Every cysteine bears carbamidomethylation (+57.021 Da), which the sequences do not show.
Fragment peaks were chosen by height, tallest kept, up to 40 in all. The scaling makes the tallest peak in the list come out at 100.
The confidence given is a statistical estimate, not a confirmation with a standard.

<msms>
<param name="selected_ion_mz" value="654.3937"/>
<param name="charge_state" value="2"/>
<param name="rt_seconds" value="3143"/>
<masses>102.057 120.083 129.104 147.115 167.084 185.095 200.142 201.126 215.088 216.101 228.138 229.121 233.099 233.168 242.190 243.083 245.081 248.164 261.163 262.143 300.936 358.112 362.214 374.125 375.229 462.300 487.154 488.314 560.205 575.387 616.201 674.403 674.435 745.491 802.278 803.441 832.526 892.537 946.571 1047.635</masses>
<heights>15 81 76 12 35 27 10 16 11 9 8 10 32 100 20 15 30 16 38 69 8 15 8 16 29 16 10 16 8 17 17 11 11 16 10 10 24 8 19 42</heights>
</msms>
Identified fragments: y1 at 147.12 | y2 at 248.16 | y4 at 462.30 | y5 at 575.39 | y7 at 745.49 | y8 at 832.53 | y9 at 946.57 | b2 at 261.16 | b3 at 362.21 | y1-H2O at 129.10 | a2 at 233.17 | immonium F at 120.08
Likeliest peptide: FLTNSAVLTITK
Match probability: 0.99
Next best: nothing close
Modifications: none
Theoretical neutral mass: 1306.7497 Da
Precursor mass error: +17.7 ppm
Bond coverage: 8 of 11
Protein match: DUF2187 domain-containing protein (BTBSAS_40124, A0A1D2K490)
Protein positions: 33-44
Stretches of unproven order: F1-L2, A6-V7, T9-I10

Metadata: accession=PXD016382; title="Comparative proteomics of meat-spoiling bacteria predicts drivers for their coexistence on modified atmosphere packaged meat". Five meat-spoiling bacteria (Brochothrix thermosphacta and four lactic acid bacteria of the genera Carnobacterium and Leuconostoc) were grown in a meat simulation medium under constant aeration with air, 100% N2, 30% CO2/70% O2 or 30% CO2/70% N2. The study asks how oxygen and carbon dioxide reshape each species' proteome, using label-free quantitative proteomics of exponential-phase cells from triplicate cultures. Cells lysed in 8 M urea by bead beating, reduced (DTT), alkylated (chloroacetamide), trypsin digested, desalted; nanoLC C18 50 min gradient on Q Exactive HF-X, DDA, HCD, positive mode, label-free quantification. Digest: trypsin. Acquisition details: instrument Q Exactive HF-X, fragmentation HCD.